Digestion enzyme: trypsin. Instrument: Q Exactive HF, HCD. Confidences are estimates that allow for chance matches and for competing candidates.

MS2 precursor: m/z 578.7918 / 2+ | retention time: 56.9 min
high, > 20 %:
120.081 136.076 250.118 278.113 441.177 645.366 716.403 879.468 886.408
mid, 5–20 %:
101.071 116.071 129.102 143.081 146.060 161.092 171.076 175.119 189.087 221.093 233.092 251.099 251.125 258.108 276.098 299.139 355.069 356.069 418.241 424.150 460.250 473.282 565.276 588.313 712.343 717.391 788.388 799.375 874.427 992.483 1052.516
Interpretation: NYYAGGIGSVR
Confidence: 99%
PTMs: none
Chemical formula: C51H77N15O16
Precursor mass error: +1.5 ppm
Explained intensity: 58%
Precursor neutral mass: 1155.569 Da
Order not fixed by the main ion series: N1-Y2, G5-I7, G8-V10
Identified fragments:
175.119	y1
418.241	y4
645.366	y7
716.403	y8
879.468	y9
278.113	b2
441.177	b3
424.150	b3-NH3
250.118	a2
136.076	Imm-Y